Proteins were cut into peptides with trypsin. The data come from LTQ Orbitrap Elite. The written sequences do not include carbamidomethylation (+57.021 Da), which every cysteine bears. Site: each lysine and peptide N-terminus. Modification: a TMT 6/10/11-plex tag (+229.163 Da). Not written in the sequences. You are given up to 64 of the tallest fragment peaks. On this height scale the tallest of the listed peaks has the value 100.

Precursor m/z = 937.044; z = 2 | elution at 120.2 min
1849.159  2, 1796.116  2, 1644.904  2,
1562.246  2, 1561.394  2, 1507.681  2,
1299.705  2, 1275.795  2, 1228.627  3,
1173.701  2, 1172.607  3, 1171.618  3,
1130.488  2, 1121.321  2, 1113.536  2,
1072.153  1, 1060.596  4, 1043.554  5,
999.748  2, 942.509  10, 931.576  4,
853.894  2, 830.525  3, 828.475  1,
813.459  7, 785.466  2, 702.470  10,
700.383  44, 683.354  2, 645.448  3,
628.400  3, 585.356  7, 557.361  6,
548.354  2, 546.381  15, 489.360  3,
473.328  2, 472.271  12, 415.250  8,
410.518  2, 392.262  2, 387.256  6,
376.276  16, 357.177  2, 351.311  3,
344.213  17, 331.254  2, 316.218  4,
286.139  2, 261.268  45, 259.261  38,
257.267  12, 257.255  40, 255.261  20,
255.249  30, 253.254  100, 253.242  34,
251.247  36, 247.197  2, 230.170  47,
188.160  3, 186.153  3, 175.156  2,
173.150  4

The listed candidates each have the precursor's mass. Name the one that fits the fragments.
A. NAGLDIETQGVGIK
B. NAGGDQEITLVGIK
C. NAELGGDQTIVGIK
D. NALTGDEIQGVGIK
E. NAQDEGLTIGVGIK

A; NAGLDIETQGVGIK.

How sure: confident
Marked peaks: y1+ +K (376.276), y2+ +I (489.360), y3+ +G (546.381), y4+ +V (645.448), y5+ +G (702.470), y6+ +Q (830.525), y7+ +T (931.576), y9+ +IE (1173.701), b1+ +N (344.213), b2+ +A (415.250), b3+ +G (472.271), b4+ +L (585.356), b5+ +D (700.383), b6+ +I (813.459), b7+ +E (942.509), b8+ +T (1043.554), b9+ +Q (1171.618), b10+ +G (1228.627), b5-NH3+ (683.354), a1+ (316.218), a2+ (387.256), a4+ (557.361), a6+ (785.466), GLD internal (286.139), AGLD internal (357.177), whole tag (230.170)